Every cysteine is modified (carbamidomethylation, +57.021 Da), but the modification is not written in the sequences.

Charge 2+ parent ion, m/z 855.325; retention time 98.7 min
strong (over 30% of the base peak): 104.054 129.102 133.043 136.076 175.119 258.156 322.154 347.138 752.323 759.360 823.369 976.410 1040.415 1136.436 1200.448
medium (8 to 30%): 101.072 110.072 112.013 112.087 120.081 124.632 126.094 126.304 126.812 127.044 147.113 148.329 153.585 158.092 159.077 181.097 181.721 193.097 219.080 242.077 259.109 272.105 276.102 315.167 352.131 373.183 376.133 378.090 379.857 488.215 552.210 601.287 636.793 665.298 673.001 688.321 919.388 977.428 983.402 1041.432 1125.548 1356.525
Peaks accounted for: y1 = 175.119 | y2 = 322.154 | y4 = 552.210 | y5 = 665.298 | y6 = 752.323 | y7 = 823.369 | y8 = 983.402 | y9 = 1040.415 | y10 = 1200.448 | b2 = 159.077 | b4 = 347.138 | y1-NH3 = 158.092 | y2-CH4SO = 258.156 | y3-CH4SO = 373.183 | y7-CH4SO = 759.360 | y9-CH4SO = 976.410 | y12-CH4SO = 1356.525 | b3-H2O = 272.105 | SM internal = 219.080 | SMG internal = 276.102 | MGY internal = 352.131 | CGC internal = 378.090 | immonium M = 104.054 | immonium R-NH3 = 112.087 | immonium C(cam) = 133.043 | immonium Y = 136.076
Shortlist:
1) ASMGYCGCASIDDM[Oxidation]R (0.99)
Modified residues: oxidation on M14 | Theoretical neutral mass: 1708.6313 Da | Intensity explained: 64% | Cleavages seen: 11 of 14 | Species: Bordetella bronchiseptica | Observed mass: 1708.635 Da | Order taken from the database: A1-S2, M3-G4

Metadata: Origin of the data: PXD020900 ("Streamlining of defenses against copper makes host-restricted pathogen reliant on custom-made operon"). The sample was obtained from Bordetella bronchiseptica. Sample conditions: material: cells; medium: Stainer-Scholte medium. The digestion used trypsin. Analysis was carried out on Q Exactive.